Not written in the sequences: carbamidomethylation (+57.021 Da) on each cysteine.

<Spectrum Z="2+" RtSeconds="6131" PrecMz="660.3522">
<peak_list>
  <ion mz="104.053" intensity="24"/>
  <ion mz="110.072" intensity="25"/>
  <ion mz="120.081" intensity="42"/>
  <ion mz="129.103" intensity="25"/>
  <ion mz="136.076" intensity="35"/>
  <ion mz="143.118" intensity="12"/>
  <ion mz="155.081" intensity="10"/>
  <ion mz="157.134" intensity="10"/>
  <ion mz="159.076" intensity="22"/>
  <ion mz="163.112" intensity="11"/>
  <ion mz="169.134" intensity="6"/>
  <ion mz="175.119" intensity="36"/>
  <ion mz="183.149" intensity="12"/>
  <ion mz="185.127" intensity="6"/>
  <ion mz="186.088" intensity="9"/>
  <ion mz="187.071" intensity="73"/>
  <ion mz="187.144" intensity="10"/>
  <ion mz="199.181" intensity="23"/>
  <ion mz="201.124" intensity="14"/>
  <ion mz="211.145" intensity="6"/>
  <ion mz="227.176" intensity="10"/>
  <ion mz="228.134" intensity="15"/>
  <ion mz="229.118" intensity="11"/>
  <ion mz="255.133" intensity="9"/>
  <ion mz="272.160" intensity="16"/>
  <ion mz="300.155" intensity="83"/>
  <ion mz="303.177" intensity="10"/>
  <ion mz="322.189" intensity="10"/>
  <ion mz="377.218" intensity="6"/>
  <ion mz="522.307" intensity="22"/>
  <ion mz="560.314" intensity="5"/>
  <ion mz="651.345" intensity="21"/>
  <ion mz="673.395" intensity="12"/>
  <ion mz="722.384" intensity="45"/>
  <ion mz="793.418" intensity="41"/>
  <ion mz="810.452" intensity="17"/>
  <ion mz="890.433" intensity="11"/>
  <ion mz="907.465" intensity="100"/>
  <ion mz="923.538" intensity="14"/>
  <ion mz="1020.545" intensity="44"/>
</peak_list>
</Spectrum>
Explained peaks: 175.119 is y1 +R | 322.189 is y2 +F | 522.307 is y4 +SL | 651.345 is y5 +E | 722.384 is y6 +A | 793.418 is y7 +A | 907.465 is y8 +N | 1020.545 is y9 +L | 187.071 is b2 +DA | 300.155 is b3 +L | 890.433 is y8-NH3 | 159.076 is a2 | 272.160 is a3 | 157.134 is internal AL-CO | 185.127 is internal AL | 186.088 is internal NA | 199.181 is internal LL-CO | 201.124 is internal SL | 227.176 is internal LL | 228.134 is internal LN | 120.081 is imm(F)
Assignment: DALLNAAESLFR
Assignment confidence: 0.99
Alternative assignments: none in contention
Molecular formula: C58H94N16O19 | Explained intensity: 72% | Bond coverage: 9 of 11 | Source protein: Uncharacterized protein (MXAN_2971, Q1D843) | Residues: 82-93

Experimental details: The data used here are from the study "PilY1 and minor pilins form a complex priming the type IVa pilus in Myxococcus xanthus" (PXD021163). Source organism: Myxococcus xanthus DK 1622. The sample: strain: DK1622 derivative. Digestion protease: trypsin. The spectra were recorded on Q Exactive.